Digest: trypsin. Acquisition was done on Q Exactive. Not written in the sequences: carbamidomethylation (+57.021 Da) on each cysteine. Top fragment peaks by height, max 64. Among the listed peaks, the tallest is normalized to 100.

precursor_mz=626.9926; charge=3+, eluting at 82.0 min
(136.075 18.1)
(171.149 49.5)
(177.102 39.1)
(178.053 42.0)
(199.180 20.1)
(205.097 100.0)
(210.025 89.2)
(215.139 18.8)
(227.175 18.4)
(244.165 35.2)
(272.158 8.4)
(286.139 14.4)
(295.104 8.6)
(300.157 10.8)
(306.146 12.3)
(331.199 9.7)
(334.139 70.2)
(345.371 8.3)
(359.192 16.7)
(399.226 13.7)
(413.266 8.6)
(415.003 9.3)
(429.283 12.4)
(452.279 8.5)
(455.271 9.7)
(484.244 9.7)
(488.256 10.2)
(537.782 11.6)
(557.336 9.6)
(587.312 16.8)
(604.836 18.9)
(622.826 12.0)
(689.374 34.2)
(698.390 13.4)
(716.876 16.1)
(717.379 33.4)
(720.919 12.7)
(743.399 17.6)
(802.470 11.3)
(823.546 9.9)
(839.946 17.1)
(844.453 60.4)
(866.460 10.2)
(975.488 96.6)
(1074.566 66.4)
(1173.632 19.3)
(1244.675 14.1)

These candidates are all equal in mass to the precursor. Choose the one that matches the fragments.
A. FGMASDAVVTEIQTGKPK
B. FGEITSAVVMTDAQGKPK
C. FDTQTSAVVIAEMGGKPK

The answer is B, FGEITSAVVMTDAQGKPK. Count of matched b and y ions: 4 for A, 17 for B and 3 for C.

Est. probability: 0.99
Fragment matches: {"177.10": "a2", "205.10": "b2", "215.14": "IT internal", "244.17": "y2", "300.16": "GEI internal", "306.15": "a3", "334.14": "b3", "359.19": "TSAV internal", "429.28": "y4", "488.26": "y9++", "537.78": "y10++", "557.34": "y5", "587.31": "y11++", "622.83": "y12++", "716.88": "y14++", "743.40": "y7", "844.45": "y8", "866.46": "y17++", "975.49": "y9", "1074.57": "y10", "1173.63": "y11", "1244.68": "y12"}